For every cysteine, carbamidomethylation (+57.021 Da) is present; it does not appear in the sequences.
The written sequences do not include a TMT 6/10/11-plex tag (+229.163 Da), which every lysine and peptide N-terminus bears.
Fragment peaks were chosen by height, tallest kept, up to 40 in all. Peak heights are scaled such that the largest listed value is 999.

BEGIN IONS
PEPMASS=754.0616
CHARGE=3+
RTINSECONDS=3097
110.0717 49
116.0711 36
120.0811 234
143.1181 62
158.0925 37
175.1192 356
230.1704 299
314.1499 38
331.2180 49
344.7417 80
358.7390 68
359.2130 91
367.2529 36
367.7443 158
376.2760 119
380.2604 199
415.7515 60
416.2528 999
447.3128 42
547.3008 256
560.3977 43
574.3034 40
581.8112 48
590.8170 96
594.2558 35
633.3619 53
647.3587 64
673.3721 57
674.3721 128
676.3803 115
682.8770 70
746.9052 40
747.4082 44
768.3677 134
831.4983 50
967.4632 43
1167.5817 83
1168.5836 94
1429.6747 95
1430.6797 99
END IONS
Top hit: EKDFDSLAQPSFFDR
Chance of being right: 99%
Alternatives: none found
Mods: only the fixed ones | Chemical formula: C97[13C]8H156N22[15N]2O31 | Precursor mass error: +2.3 ppm | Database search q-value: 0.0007 | Protein: Collagen alpha-2(VI) chain (Col6a2, Q02788) | Neutral mass: 2259.163 Da
Peaks accounted for:
- 416.2528: b3^2
- 175.1192: y1
- 230.1704: tag ion
- 547.3008: b5^2
- 120.0811: Imm-F
- 768.3677: y6
- 1430.6797: y12 iso1
- 590.8170: b6^2
- 1429.6747: y12
- 1168.5836: y10 iso1
- 359.2130: b1
- 1167.5817: y10
- 682.8770: b8^2
- 358.7390: b2^2
- 647.3587: b7^2
- 831.4983: b3
- 331.2180: a1
- 581.8112: b6-18^2
- 747.4082: b9^2 iso1
- 967.4632: y8
- 746.9052: b9^2
- 158.0925: y1-17
- 594.2558: PSFFD internal

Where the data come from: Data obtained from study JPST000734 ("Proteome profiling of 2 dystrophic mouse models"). The material is from Mus musculus. Protease for the digest: trypsin. Tandem mass spectra were obtained on Q Exactive by means of HCD fragmentation.